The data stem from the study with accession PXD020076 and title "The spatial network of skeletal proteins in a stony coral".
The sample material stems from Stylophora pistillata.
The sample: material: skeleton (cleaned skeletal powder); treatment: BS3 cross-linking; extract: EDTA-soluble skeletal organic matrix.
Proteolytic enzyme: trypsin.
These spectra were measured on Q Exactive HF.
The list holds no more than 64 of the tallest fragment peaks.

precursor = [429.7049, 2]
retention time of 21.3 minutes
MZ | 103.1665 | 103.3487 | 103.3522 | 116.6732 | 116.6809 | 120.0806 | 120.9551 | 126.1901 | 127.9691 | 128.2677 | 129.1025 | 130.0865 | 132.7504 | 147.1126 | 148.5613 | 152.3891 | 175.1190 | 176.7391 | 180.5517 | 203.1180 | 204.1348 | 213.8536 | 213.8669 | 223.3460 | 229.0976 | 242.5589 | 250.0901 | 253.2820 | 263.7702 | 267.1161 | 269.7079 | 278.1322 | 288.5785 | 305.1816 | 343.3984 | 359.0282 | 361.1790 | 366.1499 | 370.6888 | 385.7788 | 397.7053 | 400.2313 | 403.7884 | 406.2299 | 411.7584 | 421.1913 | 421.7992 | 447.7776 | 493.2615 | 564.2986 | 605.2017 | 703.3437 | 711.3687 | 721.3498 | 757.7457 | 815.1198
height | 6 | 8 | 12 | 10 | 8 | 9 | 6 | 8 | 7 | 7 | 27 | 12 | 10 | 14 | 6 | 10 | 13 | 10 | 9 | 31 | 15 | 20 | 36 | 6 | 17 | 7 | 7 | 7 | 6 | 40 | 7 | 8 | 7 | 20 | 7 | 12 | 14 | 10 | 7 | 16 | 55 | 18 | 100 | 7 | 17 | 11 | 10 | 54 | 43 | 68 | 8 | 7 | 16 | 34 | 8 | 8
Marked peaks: y_1 +K at 147.1126; y_2 +G at 204.1348; y_3 +T at 305.1816; y_4 +T at 406.2299; y_5 +S at 493.2615; y_6 +A at 564.2986; y_7 +F at 711.3687; b_3 +M(ox)FA at 366.1499; y_1-H2O at 129.1025; y_1-NH3 at 130.0865; a_2 at 267.1161; precursor-CH4SO++ at 397.7053; precursor-NH3++ at 421.1913; Imm-F at 120.0806
Peptide candidates:
1) M(ox)FASTTGK (0.99)
Formula: C36H59N9O13S | Theoretical neutral mass: 857.3953 Da | Error: -0.1 ppm | Bond coverage: 7 of 7 | Source protein: MAM and LDL-receptor class A domain-containing protein 1 (M1TA72) | Species: Stylophora pistillata | Residues the ladder does not order: none